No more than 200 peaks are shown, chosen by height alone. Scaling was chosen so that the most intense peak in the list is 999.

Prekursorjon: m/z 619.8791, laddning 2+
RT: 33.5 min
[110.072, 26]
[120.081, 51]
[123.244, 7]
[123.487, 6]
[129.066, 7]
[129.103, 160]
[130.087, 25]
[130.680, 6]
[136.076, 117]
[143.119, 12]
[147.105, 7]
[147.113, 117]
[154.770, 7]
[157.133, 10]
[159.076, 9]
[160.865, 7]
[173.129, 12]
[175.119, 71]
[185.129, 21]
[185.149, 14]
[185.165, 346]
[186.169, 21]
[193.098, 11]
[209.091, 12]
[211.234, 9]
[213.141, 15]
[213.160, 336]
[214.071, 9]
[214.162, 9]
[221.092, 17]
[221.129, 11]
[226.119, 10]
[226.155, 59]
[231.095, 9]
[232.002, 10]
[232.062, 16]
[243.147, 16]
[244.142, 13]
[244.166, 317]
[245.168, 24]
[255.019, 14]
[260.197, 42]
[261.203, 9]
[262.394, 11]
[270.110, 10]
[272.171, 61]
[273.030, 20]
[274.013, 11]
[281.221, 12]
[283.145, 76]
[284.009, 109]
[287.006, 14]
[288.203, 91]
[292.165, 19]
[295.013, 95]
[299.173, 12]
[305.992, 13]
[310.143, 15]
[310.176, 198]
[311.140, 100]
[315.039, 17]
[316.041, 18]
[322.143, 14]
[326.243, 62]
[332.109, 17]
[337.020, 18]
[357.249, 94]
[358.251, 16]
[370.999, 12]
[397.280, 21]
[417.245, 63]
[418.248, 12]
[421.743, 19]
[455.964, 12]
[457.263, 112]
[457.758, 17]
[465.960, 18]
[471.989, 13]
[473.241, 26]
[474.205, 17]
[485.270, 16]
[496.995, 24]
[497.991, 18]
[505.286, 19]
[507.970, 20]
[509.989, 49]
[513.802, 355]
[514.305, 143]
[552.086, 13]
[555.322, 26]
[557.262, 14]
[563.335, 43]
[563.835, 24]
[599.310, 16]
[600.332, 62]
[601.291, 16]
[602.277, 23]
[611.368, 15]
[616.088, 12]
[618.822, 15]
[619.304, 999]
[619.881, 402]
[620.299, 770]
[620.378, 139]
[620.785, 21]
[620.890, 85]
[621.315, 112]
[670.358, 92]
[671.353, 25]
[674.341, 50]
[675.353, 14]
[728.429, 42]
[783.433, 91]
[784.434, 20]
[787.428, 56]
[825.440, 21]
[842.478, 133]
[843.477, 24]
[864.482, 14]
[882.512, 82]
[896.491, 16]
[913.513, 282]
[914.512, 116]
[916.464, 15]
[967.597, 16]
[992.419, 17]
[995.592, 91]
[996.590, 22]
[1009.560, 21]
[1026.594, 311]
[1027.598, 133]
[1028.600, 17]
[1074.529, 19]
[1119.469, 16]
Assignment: LVIANKQDLPK
Match confidence: 0.99
Next best: none
Modified residues: none
Calculated mass: 1237.7394 Da
Error: +3.4 ppm
Protein match: ADP-ribosylation factor-like protein 4C (ARL4C, P56559)
Protein positions: 123-133
Taxon: Homo sapiens
Neutral mass: 1237.744 Da
Fragment assignments: y1 = 147.11 | y2 = 244.17 | y3 = 357.25 | y5 = 600.33 | y6 = 728.43 | y7 = 842.48 | y7++ = 421.74 | y8 = 913.51 | y8++ = 457.26 | y9 = 1026.59 | y9++ = 513.80 | y10++ = 563.34 | b2 = 213.16 | b3 = 326.24 | b4 = 397.28 | b8 = 882.51 | b9 = 995.59 | y1-H2O = 129.10 | y1-NH3 = 130.09 | y2-H2O = 226.16 | y7-NH3 = 825.44 | y8-NH3 = 896.49 | y9-NH3 = 1009.56 | y9-NH3++ = 505.29 | b8-H2O = 864.48 | a2 = 185.17 | a9 = 967.60 | parent-NH3++ = 611.37 | parent++ = 619.88 | int(IA-CO) = 157.13 | int(IA) = 185.13 | int(NK) = 243.15 | int(IAN) = 299.17 | int(KQDL) = 485.27 | a2 M+1 = 186.17 | b2 M+1 = 214.16 | y2 M+1 = 245.17 | y3 M+1 = 358.25 | y9++ M+1 = 514.31 | y10++ M+1 = 563.84 | parent++ M+1 = 620.38 | y7 M+1 = 843.48 | y8 M+1 = 914.51 | b9 M+1 = 996.59 | y9 M+1 = 1027.60 | y9 M+2 = 1028.60

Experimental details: The sample material stems from Homo sapiens. The data were collected using HCD fragmentation.